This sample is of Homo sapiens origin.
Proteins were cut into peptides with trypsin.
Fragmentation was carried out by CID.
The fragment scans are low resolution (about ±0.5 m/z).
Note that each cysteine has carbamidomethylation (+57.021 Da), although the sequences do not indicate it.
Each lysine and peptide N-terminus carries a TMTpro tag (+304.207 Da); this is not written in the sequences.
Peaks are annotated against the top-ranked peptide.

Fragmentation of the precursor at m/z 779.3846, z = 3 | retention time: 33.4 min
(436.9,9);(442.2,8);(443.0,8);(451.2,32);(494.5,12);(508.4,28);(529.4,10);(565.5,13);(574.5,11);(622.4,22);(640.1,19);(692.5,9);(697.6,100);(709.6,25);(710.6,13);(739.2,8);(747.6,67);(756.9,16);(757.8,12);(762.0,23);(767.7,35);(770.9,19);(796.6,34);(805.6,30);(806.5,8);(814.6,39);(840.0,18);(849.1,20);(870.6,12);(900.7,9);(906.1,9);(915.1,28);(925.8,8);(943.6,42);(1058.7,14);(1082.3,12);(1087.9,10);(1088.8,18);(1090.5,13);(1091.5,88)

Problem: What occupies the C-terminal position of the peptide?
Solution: That is lysine (K).

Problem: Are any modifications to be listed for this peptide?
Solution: The answer is no.

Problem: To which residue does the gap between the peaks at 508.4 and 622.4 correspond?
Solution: Gap of 114.0 observed, consistent with residue mass 114.0 for asparagine (N).

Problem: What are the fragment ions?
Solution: y2 +GK (508.4), y3 +N (622.4), y4 +S (709.6), y5 +S (796.6), y6 +F (943.6), y7 +D (1058.7), b2 +SH (529.4), b6 (900.7), b7 2+ +S (494.5), b8 2+ +C (574.5), b9 2+ +M (640.1), b10 2+ +D (697.6), b11 2+ +F (770.9), b12 2+ +S (814.6), b14 2+ +SN (915.1), y4-NH3 (692.5), y6-H2O (925.8), b8-H2O 2+ (565.5), b11-H2O 2+ (762.0), b12-H2O 2+ (805.6), b13-H2O 2+ (849.1), b14-H2O 2+ (906.1), y1 or b6 2+ (451.2), y4 isotope (710.6)

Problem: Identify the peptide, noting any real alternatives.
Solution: SHSGNISCMDFSSNGK
Reliability: 99%